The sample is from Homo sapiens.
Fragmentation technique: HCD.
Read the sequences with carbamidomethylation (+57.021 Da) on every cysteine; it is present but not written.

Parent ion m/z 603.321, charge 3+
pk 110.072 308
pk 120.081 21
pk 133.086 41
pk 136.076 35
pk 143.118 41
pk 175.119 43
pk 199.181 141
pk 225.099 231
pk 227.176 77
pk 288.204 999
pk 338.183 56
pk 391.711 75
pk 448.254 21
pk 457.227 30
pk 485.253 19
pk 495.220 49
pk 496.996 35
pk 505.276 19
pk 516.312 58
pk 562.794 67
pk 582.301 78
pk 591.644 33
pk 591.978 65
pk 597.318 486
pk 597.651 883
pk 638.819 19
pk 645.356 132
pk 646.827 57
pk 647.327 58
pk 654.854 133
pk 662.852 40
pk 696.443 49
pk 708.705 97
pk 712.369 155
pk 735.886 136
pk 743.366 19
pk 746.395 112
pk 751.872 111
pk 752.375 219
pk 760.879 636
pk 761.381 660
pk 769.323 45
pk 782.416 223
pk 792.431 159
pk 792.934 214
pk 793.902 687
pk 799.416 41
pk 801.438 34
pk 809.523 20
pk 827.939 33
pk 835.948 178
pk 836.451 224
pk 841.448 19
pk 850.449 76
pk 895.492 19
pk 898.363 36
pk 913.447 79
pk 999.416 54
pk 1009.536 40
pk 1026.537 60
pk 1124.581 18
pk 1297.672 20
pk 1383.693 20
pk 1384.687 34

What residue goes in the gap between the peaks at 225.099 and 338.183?
Observed 113.084, residue mass 113.084, matched to leucine or isoleucine (L/I).

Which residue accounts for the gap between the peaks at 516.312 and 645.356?
Gap of 129.044 observed, consistent with residue mass 129.043 for glutamate (E).

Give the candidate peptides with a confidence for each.
HSIFSLNNLHELDLR (near certain)

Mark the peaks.
* 288.20 = y2
* 597.65 = prec-H2O+++ M+1
* 761.38 = b13++ M+1
* 760.88 = b13++
* 597.32 = prec-H2O+++
* 110.07 = imm H
* 225.10 = b2
* 836.45 = y14++ M+1
* 782.42 = y6
* 792.93 = y13++ M+1
* 835.95 = y14++
* 792.43 = y13++
* 735.89 = y12++
* 645.36 = y5
* 751.87 = b13-H2O++
* 913.45 = b8
* 582.30 = b10++
* 391.71 = y6++
* 1026.54 = b9
* 516.31 = y4
* 647.33 = b11++ M+1
* 646.83 = b11++
* 338.18 = b3
* 495.22 = int. HELD
* 175.12 = y1
* 799.42 = b7
* 1009.54 = y8
* 457.23 = b8++
* 120.08 = imm F
* 448.25 = y7++
* 895.49 = y7
* 485.25 = b4
* 505.28 = y8++

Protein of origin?
Volume-regulated anion channel subunit LRRC8B (LRRC8B, Q6P9F7), residues 602 to 616.

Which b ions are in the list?
b2, b3, b4, b7, b8, b9, b10, b11 and b13.